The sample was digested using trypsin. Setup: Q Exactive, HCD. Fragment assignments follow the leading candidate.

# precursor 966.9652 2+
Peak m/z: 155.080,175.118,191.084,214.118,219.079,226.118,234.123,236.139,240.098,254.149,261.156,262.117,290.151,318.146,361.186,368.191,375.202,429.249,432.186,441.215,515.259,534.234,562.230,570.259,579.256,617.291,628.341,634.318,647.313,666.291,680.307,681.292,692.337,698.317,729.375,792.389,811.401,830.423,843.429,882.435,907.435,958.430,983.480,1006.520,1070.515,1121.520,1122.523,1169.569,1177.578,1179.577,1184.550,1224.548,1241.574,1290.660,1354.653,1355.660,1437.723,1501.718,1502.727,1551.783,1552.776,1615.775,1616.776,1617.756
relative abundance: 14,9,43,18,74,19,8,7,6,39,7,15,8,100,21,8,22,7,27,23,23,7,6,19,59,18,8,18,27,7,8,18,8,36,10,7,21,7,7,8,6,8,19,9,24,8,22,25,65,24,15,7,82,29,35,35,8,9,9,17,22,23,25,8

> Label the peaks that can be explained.
441.215 y3 +M[+15.9949]FK; 570.259 y4 +E; 698.317 y5 +Q; 811.401 y6 +I; 882.435 y7 +A; 983.480 y8 +T; 1070.515 y9 +S; 1184.550 y10 +N; 1241.574 y11 +G; 1354.653 y12 +I; 1501.718 y13 +F; 1615.775 y14 +N; 219.079 b2 +M[+15.9949]A; 318.146 b3 +V; 432.186 b4 +N; 579.256 b5 +F; 692.337 b6 +I; 1122.523 b11; 634.318 y5-CH4SO; 680.307 y5-H2O; 681.292 y5-NH3; 1006.520 y9-CH4SO; 1177.578 y11-CH4SO; 1224.548 y11-NH3; 1290.660 y12-CH4SO; 1437.723 y13-CH4SO; 155.080 b2-CH4SO; 254.149 b3-CH4SO; 368.191 b4-CH4SO; 515.259 b5-CH4SO; 562.230 b5-NH3; 628.341 b6-CH4SO; 191.084 a2; 290.151 a3; 958.430 prec-NH3++; 214.118 internal-VN; 234.123 internal-NF-CO; 261.156 internal-FI; 262.117 internal-NF; 361.186 internal-VNF; 375.202 internal-NFI; 1355.660 y12 M+1; 1502.727 y13 M+1; 1616.776 y14 M+1

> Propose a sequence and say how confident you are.
M[+15.9949]AVNFIGNSTAIQEM[+15.9949]FK
Estimated probability: 0.99

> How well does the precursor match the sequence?
The theoretical value, m/z 966.9633, yields a relative error of +1.9 ppm.

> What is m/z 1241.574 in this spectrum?
m/z 1241.574 is y11: the last 11 residues (GNSTAIQEMFK), charge 1+.

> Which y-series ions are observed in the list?
y3, y4, y5, y6, y7, y8, y9, y10, y11, y12, y13 and y14.

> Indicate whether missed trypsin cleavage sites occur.
No, none.